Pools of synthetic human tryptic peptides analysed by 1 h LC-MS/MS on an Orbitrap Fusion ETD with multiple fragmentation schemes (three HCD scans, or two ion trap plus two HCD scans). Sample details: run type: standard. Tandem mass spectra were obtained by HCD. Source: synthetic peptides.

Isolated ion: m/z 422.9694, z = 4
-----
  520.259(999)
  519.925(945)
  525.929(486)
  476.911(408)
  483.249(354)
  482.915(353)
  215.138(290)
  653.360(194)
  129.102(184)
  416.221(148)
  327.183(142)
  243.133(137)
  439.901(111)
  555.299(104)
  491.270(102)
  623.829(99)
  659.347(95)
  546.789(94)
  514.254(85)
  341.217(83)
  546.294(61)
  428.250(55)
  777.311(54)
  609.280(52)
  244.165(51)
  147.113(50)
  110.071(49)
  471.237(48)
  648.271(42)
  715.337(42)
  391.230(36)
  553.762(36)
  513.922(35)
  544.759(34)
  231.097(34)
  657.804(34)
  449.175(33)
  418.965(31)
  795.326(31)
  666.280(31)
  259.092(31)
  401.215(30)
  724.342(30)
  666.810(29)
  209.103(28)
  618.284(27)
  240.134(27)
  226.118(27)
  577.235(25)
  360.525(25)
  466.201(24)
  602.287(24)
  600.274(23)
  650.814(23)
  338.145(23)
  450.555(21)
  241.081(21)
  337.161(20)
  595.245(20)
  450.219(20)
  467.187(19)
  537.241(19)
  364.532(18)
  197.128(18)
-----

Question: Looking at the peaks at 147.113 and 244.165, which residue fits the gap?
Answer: The residue mass of proline (P) is 97.053, which matches the gap of 97.052.

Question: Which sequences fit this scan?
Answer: LEEAHQAEKPQSPPK
Conf.: secure

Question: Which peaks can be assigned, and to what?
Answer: imm H = 110.071, y1-H2O = 129.102, y1 = 147.113, internal AH = 209.103, a2 = 215.138, internal PQ = 226.118, internal EE-CO = 231.097, internal EE-H2O = 241.081, b2 = 243.133, y2 = 244.165, internal EE = 259.092, y6++ = 327.183, internal AHQ = 337.161, internal EAH = 338.145, y3 = 341.217, y7++ = 391.230, y11+++ = 416.221, y4 = 428.250, y12+++ = 439.901, b12+++ = 450.219, b12+++ isotope = 450.555, internal EAHQ = 466.201, internal EEAH = 467.187, y13+++ = 482.915, y13+++ isotope = 483.249, y9++ = 491.270, y14+++ = 525.929, y10-H2O++ = 546.294, y10-NH3++ = 546.789, y10++ = 555.299, y11++ = 623.829, y6 = 653.360, y12++ = 659.347

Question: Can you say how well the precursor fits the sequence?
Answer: Theoretical m/z = 422.9705, thus error = -2.6 ppm.

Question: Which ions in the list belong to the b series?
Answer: b2 and b12.

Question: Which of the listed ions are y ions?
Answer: y1, y2, y3, y4, y6, y7, y9, y10, y11, y12, y13 and y14.